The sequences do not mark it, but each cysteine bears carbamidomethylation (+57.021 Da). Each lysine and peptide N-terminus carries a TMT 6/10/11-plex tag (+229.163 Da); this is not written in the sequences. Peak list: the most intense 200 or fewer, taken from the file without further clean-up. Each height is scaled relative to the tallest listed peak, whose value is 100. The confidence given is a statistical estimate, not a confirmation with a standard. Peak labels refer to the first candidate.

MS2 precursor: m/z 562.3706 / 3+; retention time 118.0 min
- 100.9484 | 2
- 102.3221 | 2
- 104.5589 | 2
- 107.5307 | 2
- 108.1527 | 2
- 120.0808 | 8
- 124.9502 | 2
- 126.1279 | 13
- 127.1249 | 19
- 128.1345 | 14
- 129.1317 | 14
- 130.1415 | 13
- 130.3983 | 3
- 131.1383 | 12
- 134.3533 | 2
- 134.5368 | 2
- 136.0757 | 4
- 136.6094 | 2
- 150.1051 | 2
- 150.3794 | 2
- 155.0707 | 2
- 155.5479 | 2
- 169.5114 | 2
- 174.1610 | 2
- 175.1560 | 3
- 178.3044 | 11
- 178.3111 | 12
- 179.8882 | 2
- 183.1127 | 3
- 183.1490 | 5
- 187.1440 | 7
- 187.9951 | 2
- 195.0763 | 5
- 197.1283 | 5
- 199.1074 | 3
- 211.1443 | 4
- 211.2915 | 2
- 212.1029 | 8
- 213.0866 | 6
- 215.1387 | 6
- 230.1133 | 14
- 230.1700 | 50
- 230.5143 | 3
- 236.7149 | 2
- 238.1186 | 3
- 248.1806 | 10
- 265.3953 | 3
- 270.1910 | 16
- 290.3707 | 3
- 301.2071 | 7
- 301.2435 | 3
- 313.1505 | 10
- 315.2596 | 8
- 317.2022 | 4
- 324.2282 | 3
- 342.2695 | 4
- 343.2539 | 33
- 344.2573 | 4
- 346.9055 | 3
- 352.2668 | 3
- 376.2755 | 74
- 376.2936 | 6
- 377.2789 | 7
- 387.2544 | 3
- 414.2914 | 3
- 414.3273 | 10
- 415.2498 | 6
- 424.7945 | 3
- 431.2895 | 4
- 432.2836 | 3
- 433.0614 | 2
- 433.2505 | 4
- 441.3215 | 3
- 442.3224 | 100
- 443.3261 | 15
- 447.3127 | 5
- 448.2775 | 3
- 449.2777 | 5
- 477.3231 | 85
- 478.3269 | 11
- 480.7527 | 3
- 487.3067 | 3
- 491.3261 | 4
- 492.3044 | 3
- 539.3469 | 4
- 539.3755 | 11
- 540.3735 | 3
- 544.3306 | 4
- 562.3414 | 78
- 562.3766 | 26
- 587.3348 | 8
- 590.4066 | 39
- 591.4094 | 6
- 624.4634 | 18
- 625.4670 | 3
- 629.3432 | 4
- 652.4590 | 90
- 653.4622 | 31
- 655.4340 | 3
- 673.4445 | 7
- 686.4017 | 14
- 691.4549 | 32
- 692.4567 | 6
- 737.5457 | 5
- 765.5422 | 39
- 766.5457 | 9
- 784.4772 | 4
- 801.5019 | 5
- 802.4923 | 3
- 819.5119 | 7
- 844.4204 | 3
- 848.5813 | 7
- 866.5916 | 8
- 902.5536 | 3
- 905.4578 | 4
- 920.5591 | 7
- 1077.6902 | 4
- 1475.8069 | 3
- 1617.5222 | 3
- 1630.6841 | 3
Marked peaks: reporter ion 126.1279; reporter ion 127.1249; reporter ion 128.1345; reporter ion 129.1317; reporter ion 130.1415; reporter ion 131.1383; PI-CO internal 183.1490; LT-CO internal 187.1440; VP internal 197.1283; PI internal 211.1443; TQ-H2O internal 212.1029; LT internal 215.1387; TQ internal 230.1133; cleaved tag 230.1700; a1+ 315.2596; PIL internal 324.2282; b1+ 343.2539; b1+ 13C 344.2573; y1+ 376.2755; y1+ 13C 377.2789; a2+ 414.3273; b2+ 442.3224; b2+ 13C 443.3261; y2+ 477.3231; y2+ 13C 478.3269; b3+ 539.3755; b3+ 13C 540.3735; y3+ 590.4066; y3+ 13C 591.4094; a4+ 624.4634; a4+ 13C 625.4670; b4+ 652.4590; b4+ 13C 653.4622; y4-H2O+ 673.4445; y4+ 691.4549; y4+ 13C 692.4567; a5+ 737.5457; b5+ 765.5422; b5+ 13C 766.5457; y5-H2O+ 801.5019; y5-NH3+ 802.4923; y5+ 819.5119; b6-H2O+ 848.5813; b6+ 866.5916; y6-H2O+ 902.5536; y6+ 920.5591; b8-H2O+ 1077.6902
Top candidate: LVPILTQTLTK - 99%
Formula: C73[13C]8H143N15[15N]2O20
Calculated monoisotopic mass: 1684.0904 Da
Bonds covered: 10 of 10
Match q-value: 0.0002
Protein match: Importin subunit beta-1 (Kpnb1, P70168)
Observed mass: 1684.090 Da
Cleavage: one end was not made by the enzyme
Residues the ladder does not order: none

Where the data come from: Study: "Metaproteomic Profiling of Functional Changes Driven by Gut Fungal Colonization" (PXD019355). This one is from Mus musculus. Gnotobiotic mice were colonized with a bacterial consortium, a fungal consortium, both, or kept germ-free to study how gut fungi change the host proteome. Jejunal tissue was analysed with TMT 6-plex labelling, with several samples mixed in each run. Experimental condition: material: jejunal tissue. Protease for the digest: trypsin. Spectra were acquired by HCD fragmentation; the instrument was Orbitrap Fusion Lumos.